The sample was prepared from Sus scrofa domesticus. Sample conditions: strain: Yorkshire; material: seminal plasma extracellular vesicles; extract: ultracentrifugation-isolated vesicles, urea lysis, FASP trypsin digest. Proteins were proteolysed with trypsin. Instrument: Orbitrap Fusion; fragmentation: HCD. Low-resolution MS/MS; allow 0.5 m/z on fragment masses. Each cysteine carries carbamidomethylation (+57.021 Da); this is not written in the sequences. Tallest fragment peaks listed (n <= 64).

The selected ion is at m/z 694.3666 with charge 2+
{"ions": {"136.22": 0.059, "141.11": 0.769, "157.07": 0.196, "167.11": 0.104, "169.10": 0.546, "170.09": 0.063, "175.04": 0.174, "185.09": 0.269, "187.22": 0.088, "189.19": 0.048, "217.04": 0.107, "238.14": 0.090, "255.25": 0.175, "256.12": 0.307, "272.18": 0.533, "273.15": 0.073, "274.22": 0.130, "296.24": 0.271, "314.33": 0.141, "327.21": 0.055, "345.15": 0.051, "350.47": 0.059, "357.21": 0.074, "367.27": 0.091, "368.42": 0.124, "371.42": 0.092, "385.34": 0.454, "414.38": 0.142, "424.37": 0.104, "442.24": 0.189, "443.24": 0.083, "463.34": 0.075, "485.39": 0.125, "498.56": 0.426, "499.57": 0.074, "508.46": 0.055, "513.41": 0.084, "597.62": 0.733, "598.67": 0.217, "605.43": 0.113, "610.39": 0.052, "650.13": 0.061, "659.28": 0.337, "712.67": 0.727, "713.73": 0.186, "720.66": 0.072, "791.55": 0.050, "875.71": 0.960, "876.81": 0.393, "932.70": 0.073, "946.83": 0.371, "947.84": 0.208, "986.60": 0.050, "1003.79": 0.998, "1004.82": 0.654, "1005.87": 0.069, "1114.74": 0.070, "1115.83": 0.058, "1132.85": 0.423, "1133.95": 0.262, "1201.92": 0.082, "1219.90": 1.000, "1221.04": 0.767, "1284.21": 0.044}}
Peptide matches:
1) APSEGAYDVILPR | 0.99
Mods: none
Formula: C62H98N16O20
Mass error: +3.1 ppm
Bonds covered: 11 of 12
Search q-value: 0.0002
Measured neutral mass: 1386.719 Da
Order taken from the database: none
Fragment assignments: 136.22 -> Imm-Y | 141.11 -> a2+ | 169.10 -> b2+ | 175.04 -> y1+ | 238.14 -> b3-H2O+ | 255.25 -> y2-NH3+ | 256.12 -> b3+ | 272.18 -> y2+ | 367.27 -> b4-H2O+ | 368.42 -> y3-NH3+ or b4-NH3+ | 385.34 -> b4+ or y3+ | 414.38 -> a5+ | 424.37 -> b5-H2O+ | 442.24 -> b5+ | 485.39 -> a6+ | 498.56 -> y4+ | 499.57 -> y4+ isotope | 513.41 -> b6+ | 597.62 -> y5+ | 598.67 -> y5+ isotope | 610.39 -> y11++ | 650.13 -> y12-H2O++ | 659.28 -> y12++ | 712.67 -> y6+ | 713.73 -> y6+ isotope | 791.55 -> b8+ | 875.71 -> y7+ | 876.81 -> y7+ isotope | 946.83 -> y8+ | 947.84 -> y8+ isotope | 1003.79 -> y9+ | 1004.82 -> y9+ isotope | 1114.74 -> y10-H2O+ | 1132.85 -> y10+ | 1133.95 -> y10+ isotope | 1201.92 -> y11-H2O+ | 1219.90 -> y11+ | 1221.04 -> y11+ isotope